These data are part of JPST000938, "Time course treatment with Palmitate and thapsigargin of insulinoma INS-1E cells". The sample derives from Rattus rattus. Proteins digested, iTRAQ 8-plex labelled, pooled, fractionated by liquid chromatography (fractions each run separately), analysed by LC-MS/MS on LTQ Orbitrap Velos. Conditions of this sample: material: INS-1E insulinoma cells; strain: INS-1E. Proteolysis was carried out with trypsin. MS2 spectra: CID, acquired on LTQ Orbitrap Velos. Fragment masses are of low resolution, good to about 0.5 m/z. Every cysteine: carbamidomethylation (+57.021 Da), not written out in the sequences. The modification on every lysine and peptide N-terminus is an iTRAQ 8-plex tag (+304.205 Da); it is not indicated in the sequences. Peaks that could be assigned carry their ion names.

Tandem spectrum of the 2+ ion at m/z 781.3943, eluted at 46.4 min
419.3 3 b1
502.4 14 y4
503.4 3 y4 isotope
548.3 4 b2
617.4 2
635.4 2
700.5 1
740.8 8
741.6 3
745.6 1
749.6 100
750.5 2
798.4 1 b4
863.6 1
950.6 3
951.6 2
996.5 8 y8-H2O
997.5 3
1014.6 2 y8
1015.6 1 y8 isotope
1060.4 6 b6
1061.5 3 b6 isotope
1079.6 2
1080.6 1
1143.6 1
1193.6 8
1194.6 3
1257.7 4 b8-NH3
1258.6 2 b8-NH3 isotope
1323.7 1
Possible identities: {"NESYM(ox)DTLIR": "99%"}
Modified residues: oxidation on M5
Molecular formula: C59[13C]7H108N17[15N]O23S
Share of listed intensity explained: 27%
Bond coverage: 4 of 9
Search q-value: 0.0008
Protein: Guanylyl cyclase C (Gucy2c, P23897)
Residues the ladder does not order: S3-Y4, M5-D6, T7-R10